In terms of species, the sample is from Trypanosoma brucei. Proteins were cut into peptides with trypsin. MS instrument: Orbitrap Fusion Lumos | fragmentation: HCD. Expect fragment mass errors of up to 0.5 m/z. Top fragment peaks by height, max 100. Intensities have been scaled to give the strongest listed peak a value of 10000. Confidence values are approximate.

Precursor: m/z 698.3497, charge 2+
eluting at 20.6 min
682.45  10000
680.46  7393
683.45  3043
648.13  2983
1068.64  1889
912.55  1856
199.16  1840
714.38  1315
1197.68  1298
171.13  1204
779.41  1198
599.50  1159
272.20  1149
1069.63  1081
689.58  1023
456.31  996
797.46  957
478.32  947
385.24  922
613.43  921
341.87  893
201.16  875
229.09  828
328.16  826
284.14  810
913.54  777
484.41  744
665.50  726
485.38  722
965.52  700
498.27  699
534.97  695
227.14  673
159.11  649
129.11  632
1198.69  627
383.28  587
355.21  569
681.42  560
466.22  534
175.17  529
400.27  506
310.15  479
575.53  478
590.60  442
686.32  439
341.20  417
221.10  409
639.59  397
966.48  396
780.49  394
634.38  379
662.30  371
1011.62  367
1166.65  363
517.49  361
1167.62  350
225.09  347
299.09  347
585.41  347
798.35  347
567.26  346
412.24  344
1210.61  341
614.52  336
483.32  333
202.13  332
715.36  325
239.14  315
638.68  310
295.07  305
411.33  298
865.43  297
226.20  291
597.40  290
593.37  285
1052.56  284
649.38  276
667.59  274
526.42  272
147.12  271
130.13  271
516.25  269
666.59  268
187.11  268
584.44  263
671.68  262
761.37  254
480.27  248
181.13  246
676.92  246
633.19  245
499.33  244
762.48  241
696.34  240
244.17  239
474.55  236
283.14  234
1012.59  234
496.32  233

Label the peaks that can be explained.
y1 +R 175.17
y2 +P 272.20
y3 +K 400.27
y5 +GQ 585.41
y6 +P 682.45
y6++ 341.87
y7 +D 797.46
y8 +D 912.55
y9 +V 1011.62
y10 +G 1068.64
y11 +E 1197.68
y11++ 599.50
y12++ +P 648.13
b2 +TP 199.16
b3 +E 328.16
b4 +G 385.24
b5 +V 484.41
b7 +DD 714.38
y3-NH3 383.28
y7-H2O 779.41
b2-H2O 181.13
b3-H2O 310.15
b5-H2O 466.22
b7-H2O 696.34
a2 171.13
a5 456.31
a7 686.32
precursor-H2O++ 689.58
y6 M+1 683.45
b7 M+1 715.36
y7 M+1 798.35
y8 M+1 913.54
y9 M+1 1012.59
y10 M+1 1069.63
y11 M+1 1198.69

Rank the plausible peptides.
* TPEGVDDPGQKPR, probability 99%

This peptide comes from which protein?
NADH dehydrogenase subunit NI8M (Tb11.01.8630, Q380Z9), residues 141 to 153.

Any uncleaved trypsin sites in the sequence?
No missed cleavages.

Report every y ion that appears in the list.
y1, y2, y3, y5, y6, y7, y8, y9, y10, y11 and y12.